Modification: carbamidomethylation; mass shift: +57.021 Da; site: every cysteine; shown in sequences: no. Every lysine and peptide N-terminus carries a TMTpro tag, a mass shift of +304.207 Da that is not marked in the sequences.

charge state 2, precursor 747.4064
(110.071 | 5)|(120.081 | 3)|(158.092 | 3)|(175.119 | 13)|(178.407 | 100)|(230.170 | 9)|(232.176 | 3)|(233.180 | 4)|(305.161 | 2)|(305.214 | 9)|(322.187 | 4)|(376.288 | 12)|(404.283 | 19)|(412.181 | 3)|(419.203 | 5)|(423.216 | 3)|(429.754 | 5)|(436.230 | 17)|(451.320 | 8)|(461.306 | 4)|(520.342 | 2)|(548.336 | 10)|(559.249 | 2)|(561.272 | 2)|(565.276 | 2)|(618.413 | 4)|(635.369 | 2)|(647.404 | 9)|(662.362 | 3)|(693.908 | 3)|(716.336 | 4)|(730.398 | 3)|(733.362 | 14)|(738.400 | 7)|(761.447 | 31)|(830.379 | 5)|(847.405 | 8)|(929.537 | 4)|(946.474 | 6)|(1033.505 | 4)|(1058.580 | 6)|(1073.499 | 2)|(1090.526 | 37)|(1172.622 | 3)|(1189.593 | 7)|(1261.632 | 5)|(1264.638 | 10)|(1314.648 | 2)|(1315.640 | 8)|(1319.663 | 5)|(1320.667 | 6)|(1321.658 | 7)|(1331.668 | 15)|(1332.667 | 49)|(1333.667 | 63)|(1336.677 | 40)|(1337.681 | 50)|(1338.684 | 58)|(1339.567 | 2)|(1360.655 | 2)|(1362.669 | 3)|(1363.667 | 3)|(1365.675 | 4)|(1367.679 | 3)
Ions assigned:
- 1090.526: y10
- 761.447: b5
- 404.283: b1
- 436.230: y3
- 733.362: y6
- 175.119: y1
- 376.288: a1
- 548.336: b3
- 305.214: intact tag
- 647.404: b4
- 847.405: y7
- 738.400: parent-H2O++
- 946.474: y8
- 1058.580: b8
- 830.379: y7-NH3
- 419.203: y3-NH3
- 1033.505: y9
- 461.306: b2
- 929.537: b7
- 322.187: y2
- 716.336: y6-NH3
- 1172.622: b9
- 120.081: Imm-F
- 412.181: internal NPAE
- 158.092: y1-NH3
- 305.161: y2-NH3
- 520.342: a3
- 1073.499: y10-NH3
- 559.249: internal PAENF
- 565.276: y4
Sequence: VGSVNPAENFR
P(correct): 99%
Next best: none in contention
Calculated monoisotopic mass: 1492.7959 Da
Protein match: X-ray repair cross-complementing protein 5 (XRCC5, P13010)
Residues: 589-599
Organism: Homo sapiens
Neutral mass: 1492.798 Da
Residues whose order the peaks leave open: P6-A7

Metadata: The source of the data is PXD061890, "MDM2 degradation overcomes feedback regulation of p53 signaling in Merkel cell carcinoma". Organism: Homo sapiens. The proteins underwent trypsin digestion. MS2 spectra: HCD, acquired on Orbitrap Fusion Lumos.